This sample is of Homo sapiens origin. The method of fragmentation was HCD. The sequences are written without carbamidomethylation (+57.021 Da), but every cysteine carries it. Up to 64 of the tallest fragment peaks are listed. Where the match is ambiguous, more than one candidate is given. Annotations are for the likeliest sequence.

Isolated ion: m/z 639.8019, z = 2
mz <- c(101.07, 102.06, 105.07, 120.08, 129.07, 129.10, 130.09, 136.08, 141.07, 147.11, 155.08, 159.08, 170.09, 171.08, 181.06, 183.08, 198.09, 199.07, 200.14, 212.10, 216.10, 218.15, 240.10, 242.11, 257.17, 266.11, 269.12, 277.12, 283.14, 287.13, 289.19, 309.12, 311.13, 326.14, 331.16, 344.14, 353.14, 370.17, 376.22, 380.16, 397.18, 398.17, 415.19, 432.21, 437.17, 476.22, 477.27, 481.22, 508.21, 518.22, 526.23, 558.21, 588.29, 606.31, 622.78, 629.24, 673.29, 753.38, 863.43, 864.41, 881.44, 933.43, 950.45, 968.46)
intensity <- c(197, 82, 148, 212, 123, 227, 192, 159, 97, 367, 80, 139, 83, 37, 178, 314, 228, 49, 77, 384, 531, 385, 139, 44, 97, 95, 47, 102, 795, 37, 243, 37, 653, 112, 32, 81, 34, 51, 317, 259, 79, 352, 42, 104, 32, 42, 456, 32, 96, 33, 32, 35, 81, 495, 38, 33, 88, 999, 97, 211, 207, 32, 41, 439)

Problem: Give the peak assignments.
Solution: imm. Q 101.07, imm. E 102.06, imm. F 120.08, internal-AG 129.07, y1-18 129.10, y1-17 130.09, internal-AS-18 141.07, y1 147.11, a2 155.08, internal-AS 159.08, b2 183.08, internal-SQ-18 198.09, y2-18 200.14, a3 212.10, internal-SQ 216.10, y2 218.15, b3 240.10, internal-ASQ-18 269.12, internal-FE 277.12, a4 283.14, internal-ASQ 287.13, y3 289.19, b4 311.13, internal-TSAA 331.16, a5 370.17, y4 376.22, b5-18 380.16, b5 398.17, y8-18^2 432.21, y9-17^2 476.22, y5 477.27, b6-18 508.21, b6 526.23, y6-18 588.29, y6 606.31, b7 673.29, y7 753.38, y8-18 863.43, y8-17 864.41, y8 881.44, y9-18 950.45, y9 968.46

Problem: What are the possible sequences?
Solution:
1. [-17.0265]-QAGASQFETSAAK - 99%